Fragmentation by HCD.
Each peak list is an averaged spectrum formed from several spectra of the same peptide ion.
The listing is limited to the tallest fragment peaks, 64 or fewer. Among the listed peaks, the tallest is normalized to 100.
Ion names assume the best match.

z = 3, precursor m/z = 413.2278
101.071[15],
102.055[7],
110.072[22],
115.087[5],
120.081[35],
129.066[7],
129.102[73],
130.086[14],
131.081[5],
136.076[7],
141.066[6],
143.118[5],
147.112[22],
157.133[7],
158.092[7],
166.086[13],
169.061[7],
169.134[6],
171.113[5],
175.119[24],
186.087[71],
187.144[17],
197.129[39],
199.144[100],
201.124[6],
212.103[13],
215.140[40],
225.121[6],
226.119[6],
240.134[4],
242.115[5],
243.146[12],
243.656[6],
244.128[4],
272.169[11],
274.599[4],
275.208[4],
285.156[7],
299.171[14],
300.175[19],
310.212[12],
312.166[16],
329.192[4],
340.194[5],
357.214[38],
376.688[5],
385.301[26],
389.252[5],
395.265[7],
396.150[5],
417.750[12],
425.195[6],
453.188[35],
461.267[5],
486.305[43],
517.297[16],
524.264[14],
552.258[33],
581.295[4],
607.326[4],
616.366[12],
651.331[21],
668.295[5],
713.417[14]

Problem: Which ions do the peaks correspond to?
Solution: 147.112 (y1+ +K) | 275.208 (y2+ +K) | 389.252 (y3+ +N) | 486.305 (y4+ +P) | 243.656 (y4++) | 357.214 (y9+++) | 169.061 (b2+ +E[Glu->pyro-Glu]G) | 453.188 (b4+ +FH) | 552.258 (b5+ +V) | 651.331 (b6+ +V) | 376.688 (b7++ +T) | 129.102 (y1-H2O+) | 130.086 (y1-NH3+) | 141.066 (a2+) | 425.195 (a4+) | 524.264 (a5+) | 340.194 (int. PNK) | 110.072 (Imm-H) | 120.081 (Imm-F)

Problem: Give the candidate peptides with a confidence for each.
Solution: {"E[Glu->pyro-Glu]GFHVVTPNKK": 0.99}